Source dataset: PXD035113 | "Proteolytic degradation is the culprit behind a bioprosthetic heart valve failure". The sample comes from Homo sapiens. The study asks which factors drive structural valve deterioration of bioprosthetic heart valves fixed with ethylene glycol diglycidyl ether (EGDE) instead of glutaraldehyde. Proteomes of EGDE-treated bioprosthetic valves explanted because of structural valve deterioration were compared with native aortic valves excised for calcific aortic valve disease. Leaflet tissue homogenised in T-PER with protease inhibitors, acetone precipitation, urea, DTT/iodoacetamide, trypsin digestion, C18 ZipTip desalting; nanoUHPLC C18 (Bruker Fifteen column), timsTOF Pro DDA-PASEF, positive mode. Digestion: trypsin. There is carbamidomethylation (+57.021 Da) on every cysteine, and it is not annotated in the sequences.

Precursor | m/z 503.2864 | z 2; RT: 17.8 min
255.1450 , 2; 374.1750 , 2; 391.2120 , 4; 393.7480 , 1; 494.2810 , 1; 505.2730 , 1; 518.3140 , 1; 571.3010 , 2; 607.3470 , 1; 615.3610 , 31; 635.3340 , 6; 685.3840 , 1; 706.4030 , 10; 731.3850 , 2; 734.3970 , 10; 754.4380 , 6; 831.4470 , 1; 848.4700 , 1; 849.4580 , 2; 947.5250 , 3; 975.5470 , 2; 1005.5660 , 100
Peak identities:
mz,ion
518.3140,y4
615.3610,y5 +P
391.2120,b3 +SFR
635.3340,b5 +PF
734.3970,b6 +V
831.4470,b7 +P
255.1450,y2-NH3
754.4380,y6-NH3
374.1750,b3-NH3
706.4030,a6
494.2810,prec-H2O^2+
1005.5660,prec
Sequence: SFRPFVPR (almost certain)
Molecular formula: C48H72N14O10 | Error: +2.6 ppm | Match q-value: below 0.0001 | Organism: Homo sapiens | Order taken from the database: S1-R3